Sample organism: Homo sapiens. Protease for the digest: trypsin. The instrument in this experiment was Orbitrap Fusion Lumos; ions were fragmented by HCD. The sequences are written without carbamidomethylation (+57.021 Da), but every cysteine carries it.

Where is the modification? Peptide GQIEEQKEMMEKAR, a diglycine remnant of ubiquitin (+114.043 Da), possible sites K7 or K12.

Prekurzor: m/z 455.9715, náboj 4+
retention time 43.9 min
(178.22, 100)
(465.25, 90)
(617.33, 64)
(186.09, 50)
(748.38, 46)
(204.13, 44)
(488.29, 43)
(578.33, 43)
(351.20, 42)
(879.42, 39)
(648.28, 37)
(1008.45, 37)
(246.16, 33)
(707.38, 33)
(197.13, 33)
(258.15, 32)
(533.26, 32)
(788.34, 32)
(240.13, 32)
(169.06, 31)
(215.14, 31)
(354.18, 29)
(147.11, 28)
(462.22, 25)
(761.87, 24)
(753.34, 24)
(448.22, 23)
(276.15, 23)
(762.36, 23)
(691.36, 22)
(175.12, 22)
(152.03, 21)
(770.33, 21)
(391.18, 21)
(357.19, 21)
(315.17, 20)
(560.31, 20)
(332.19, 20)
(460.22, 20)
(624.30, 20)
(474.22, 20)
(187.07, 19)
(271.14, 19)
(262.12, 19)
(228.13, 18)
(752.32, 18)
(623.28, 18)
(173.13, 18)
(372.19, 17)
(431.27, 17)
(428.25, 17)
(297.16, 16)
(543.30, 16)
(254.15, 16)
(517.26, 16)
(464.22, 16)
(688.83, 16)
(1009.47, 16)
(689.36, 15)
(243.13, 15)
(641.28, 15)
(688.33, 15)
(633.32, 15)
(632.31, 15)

Compatible with y3 at 488.29, y4 at 617.33 and y5 at 748.38: K12. Not compatible: K7. The modified site is K12, giving GQIEEQKEMMEK(+114.04)AR.

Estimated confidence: high, 99%
Peaks accounted for: 169.06 is b2-NH3, 175.12 is y1, 186.09 is b2, 246.16 is y2, 488.29 is y3, 617.33 is y4, 624.30 is y9-NH3²⁺, 688.33 is y10-H2O²⁺, 688.83 is y10-H2O²⁺ isotope, 748.38 is y5, 753.34 is y11-NH3²⁺, 879.42 is y6, 1008.45 is y7